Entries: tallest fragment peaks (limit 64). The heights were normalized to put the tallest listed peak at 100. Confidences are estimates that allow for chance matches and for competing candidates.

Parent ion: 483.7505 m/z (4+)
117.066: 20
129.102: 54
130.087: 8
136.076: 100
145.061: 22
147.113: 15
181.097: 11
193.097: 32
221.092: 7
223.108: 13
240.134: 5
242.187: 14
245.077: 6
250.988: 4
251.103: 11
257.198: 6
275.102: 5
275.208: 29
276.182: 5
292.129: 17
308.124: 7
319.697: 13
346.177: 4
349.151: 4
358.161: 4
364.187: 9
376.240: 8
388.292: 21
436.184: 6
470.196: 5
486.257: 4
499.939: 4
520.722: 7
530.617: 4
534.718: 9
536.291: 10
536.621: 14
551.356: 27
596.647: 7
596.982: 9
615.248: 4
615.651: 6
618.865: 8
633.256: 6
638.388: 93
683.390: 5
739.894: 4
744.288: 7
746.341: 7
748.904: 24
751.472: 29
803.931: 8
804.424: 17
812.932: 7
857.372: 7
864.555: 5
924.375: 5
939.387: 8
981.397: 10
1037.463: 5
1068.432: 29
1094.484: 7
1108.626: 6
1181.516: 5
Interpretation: SGYQMEKDELLSYIKK
Certainty: almost certain
Also possible: -
Theoretical neutral mass: 1930.9710 Da; Bond coverage: 15 of 15; Protein match: CCA tRNA nucleotidyltransferase 1, mitochondrial (TRNT1, Q96Q11); Species: Homo sapiens; Observed mass: 1930.973 Da; Order not shown by the fragments: none
Assignments: 147.113 [y1], 275.208 [y2], 388.292 [y3], 551.356 [y4], 276.182 [y4^2+], 638.388 [y5], 319.697 [y5^2+], 751.472 [y6], 376.240 [y6^2+], 864.555 [y7], 1108.626 [y9], 618.865 [y10^2+], 683.390 [y11^2+], 748.904 [y12^2+], 812.932 [y13^2+], 596.647 [y14^3+], 615.651 [y15^3+], 145.061 [b2], 308.124 [b3], 436.184 [b4], 939.387 [b8], 470.196 [b8^2+], 1068.432 [b9], 534.718 [b9^2+], 1181.516 [b10], 129.102 [y1-18], 130.087 [y1-17], 257.198 [y2-18], 739.894 [y12-18^2+], 803.931 [y13-18^2+], 804.424 [y13-17^2+], 117.066 [a2], 193.097 [internal GY-28], 221.092 [internal GY], 223.108 [internal SY-28], 242.187 [internal IK], 245.077 [internal DE], 251.103 [internal SY], 292.129 [internal YQ], 346.177 [internal LSY-18], 349.151 [internal GYQ], 358.161 [internal DEL], 364.187 [internal LSY], 486.257 [internal KDEL], 136.076 [Y immonium], 596.982 [y14^3+ isotope]

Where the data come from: The sample material stems from Homo sapiens. Enzyme used for proteolysis: trypsin. Peptides were fragmented with HCD.